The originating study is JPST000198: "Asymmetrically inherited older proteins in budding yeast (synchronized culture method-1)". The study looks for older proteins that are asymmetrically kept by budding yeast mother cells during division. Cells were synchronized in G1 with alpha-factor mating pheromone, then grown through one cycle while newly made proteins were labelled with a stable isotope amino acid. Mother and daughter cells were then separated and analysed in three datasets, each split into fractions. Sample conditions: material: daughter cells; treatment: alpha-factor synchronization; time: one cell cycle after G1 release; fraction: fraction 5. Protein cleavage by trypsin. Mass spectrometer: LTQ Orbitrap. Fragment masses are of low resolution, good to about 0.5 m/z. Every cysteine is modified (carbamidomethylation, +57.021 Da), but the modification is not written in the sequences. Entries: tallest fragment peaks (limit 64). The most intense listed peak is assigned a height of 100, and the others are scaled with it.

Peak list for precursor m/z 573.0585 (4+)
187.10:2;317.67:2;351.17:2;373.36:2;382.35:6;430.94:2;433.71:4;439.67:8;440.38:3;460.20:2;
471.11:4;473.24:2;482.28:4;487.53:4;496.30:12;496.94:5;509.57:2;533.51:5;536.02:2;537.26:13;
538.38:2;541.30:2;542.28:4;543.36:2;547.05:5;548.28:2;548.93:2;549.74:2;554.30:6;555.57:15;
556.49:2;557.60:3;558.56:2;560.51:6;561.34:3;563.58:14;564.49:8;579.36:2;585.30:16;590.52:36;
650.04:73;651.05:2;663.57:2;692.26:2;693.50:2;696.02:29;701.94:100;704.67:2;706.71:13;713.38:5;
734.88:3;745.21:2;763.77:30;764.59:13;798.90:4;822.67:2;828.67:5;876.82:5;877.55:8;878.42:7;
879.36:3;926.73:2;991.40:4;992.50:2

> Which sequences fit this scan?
{"SVNHVPEDILNDK(+6)ELNEAIK(+6)": 0.99}

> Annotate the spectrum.
187.10 = b2; 439.67 = b8++; 496.30 = b9++; 537.26 = b5; 538.38 = b5 13C; 585.30 = y15+++; 650.04 = y11++; 693.50 = y6; 701.94 = y18+++; 706.71 = y12++; 763.77 = y13++; 798.90 = b14++; 828.67 = y14++; 926.73 = y16++; 991.40 = b9; 992.50 = b9 13C

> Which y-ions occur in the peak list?
y6, y11, y12, y13, y14, y15, y16 and y18.

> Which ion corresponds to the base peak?
Assignment for m/z 701.94: y18+++, i.e. the last 18 residues (NHVPEDILNDKELNEAIK), charge 3+.